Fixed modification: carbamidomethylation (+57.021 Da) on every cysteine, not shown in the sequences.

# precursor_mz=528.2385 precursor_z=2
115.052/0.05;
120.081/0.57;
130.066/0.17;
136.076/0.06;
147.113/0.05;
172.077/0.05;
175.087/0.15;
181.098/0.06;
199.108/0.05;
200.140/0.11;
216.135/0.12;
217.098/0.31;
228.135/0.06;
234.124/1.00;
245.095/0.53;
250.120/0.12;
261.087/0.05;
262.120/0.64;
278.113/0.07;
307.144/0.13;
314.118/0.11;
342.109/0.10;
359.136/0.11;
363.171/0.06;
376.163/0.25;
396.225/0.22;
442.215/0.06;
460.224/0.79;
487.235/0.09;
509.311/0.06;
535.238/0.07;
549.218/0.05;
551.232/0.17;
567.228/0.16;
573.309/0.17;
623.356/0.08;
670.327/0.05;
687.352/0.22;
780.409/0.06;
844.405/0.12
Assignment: NFNLP[+15.9949]M[+15.9949]CK
Probability correct: 0.75
Neutral mass: 1054.462 Da
Matched peaks:
* 147.113 = y1
* 307.144 = y2
* 567.228 = y4
* 262.120 = b2
* 376.163 = b3
* 549.218 = y4-18
* 245.095 = b2-17
* 359.136 = b3-17
* 234.124 = a2
* 200.140 = internal-NL-28
* 228.135 = internal-NL
* 120.081 = Imm-F

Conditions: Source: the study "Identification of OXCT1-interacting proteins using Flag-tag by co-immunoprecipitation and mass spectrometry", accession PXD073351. The origin of the sample is Homo sapiens. Sample details: strain: Huh7; material: cells; extract: Flag immunoprecipitate, in-gel trypsin digest. enzyme=trypsin. MS instrument: Q Exactive HF-X | fragmentation: HCD.